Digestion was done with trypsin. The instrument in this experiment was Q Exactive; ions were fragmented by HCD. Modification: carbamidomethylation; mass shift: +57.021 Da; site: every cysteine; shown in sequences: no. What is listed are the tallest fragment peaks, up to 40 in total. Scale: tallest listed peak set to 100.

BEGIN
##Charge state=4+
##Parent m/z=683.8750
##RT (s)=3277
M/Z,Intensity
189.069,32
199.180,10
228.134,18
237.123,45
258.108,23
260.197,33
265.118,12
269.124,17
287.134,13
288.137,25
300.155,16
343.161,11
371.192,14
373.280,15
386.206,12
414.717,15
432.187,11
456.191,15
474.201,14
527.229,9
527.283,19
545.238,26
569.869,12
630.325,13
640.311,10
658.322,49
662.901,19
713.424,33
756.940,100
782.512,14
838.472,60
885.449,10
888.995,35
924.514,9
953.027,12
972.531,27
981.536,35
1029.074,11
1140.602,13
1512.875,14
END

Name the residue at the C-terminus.
Lysine, symbol K.

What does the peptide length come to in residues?
27 residues.

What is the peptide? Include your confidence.
MGVADALLGGATYSTADTVRPALQLIK
Probability: 0.99

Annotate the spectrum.
mz,ion
260.197,y2
373.280,y3
782.512,y7
569.869,y10++
662.901,y12++
713.424,y13++
1512.875,y14
756.940,y14++
838.472,y15++
888.995,y16++
924.514,y17++
953.027,y18++
981.536,y19++
189.069,b2
288.137,b3
474.201,b5
545.238,b6
658.322,b7
885.449,b10
972.531,y19-H2O++
1029.074,y20-H2O++
456.191,b5-H2O
527.229,b6-H2O
640.311,b7-H2O
630.325,a7
228.134,internal GVA
237.123,internal TY-CO
258.108,internal ADA
265.118,internal TY
287.134,internal GGAT
300.155,internal DAL
343.161,internal GVAD
371.192,internal ADAL

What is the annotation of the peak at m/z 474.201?
m/z 474.201 is assigned as b5, that is, the first 5 residues (MGVAD), charge 1+.

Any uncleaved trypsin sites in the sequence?
No.

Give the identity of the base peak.
m/z 756.940 is assigned as y14++, that is, the last 14 residues (STADTVRPALQLIK), charge 2+.

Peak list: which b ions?
b2, b3, b5, b6, b7 and b10.